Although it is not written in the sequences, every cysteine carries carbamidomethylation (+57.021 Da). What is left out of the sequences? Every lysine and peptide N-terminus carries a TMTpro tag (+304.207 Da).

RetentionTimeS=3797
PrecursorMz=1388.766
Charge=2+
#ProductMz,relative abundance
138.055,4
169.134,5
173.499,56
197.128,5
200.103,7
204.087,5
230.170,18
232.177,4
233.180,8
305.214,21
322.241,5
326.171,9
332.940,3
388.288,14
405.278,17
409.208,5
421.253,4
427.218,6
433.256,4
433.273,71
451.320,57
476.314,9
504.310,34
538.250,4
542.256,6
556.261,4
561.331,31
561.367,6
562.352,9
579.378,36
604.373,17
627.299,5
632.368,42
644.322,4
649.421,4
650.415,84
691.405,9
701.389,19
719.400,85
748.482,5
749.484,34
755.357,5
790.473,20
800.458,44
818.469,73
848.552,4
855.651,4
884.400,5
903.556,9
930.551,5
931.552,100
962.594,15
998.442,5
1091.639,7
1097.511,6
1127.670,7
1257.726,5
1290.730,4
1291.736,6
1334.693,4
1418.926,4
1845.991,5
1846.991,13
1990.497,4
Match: QAGASVLPVETEAQENVVAQK
Estimated confidence: very high
Alternatives: n/a
Elemental formula: C108[13C]14H204N28[15N]4O40
Calculated monoisotopic mass: 2775.5264 Da
Backbone bonds with an ion: 16 of 20
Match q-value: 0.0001
Taxon: Rattus norvegicus
Fragment ions:
451.320  y1
579.378  y2
650.415  y3
749.484  y4
848.552  y5
962.594  y6
1091.639  y7
1290.730  y9
1845.991  y14
433.273  b1
504.310  b2
561.331  b3
632.368  b4
719.400  b5
818.469  b6
931.552  b7
1127.670  b9
561.367  y2-H2O
562.352  y2-NH3
701.389  b5-H2O
800.458  b6-H2O
405.278  a1
476.314  a2
604.373  a4
691.405  a5
790.473  a6
903.556  a7
169.134  internal PV-CO
197.128  internal PV
200.103  internal AQ
326.171  internal PVE
427.218  internal PVET
556.261  internal PVETE
627.299  internal PVETEA
305.214  cleaved tag

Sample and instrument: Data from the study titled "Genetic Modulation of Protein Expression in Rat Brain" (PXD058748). Taxonomy: Rattus norvegicus. Sample details: material: whole brain. The protein sample was treated with trypsin for digestion. Data were collected with HCD fragmentation on Orbitrap Fusion.